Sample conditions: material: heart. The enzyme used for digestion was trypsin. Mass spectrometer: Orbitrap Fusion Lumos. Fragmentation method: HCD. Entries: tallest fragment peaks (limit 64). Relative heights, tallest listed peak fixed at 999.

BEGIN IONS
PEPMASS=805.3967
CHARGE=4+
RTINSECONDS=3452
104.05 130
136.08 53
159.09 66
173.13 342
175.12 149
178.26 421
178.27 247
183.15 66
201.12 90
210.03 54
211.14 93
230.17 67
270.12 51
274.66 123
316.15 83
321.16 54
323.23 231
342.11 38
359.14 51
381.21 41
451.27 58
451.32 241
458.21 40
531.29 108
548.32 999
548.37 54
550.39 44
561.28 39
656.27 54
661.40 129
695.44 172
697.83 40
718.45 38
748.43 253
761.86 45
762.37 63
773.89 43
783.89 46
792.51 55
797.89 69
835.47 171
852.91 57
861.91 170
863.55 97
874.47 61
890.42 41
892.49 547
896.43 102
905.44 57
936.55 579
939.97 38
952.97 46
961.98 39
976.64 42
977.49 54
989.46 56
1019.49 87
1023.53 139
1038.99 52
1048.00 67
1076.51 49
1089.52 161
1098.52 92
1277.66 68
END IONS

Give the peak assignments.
{"y1": 175.12, "y3": 451.27, "y4": 548.32, "y4²⁺": 274.66, "y5": 661.40, "y6": 748.43, "y7": 835.47, "y8": 892.49, "y9": 1023.53, "b11²⁺": 762.37, "b12²⁺": 797.89, "b13²⁺": 861.91, "b14²⁺": 905.44, "b15²⁺": 961.98, "b16²⁺": 1019.49, "b17²⁺": 1048.00, "b18²⁺": 1098.52, "y2-NH3": 321.16, "y4-NH3": 531.29, "y8-H2O": 874.47, "b13-H2O²⁺": 852.91, "b14-H2O²⁺": 896.43, "b15-H2O²⁺": 952.97, "b17-H2O²⁺": 1038.99, "b18-H2O²⁺": 1089.52, "internal SL-CO": 173.13, "internal IP-CO": 183.15, "internal SL": 201.12, "internal IP": 211.14, "internal LDS": 316.15, "immonium M": 104.05, "immonium Y": 136.08}

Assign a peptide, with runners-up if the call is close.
{"[+304.2071]-SLDSAETYSQHAQSLDGTMGSSIPLYR": "99%"}

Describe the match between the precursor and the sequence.
From the calculated m/z, 805.3953, an error of +1.7 ppm follows.

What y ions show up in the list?
y1, y3, y4, y5, y6, y7, y8 and y9.

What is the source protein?
Sorbin and SH3 domain-containing protein 2 (Sorbs2, Q3UTJ2), residues 130 to 156.

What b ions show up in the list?
b11, b12, b13, b14, b15, b16, b17 and b18.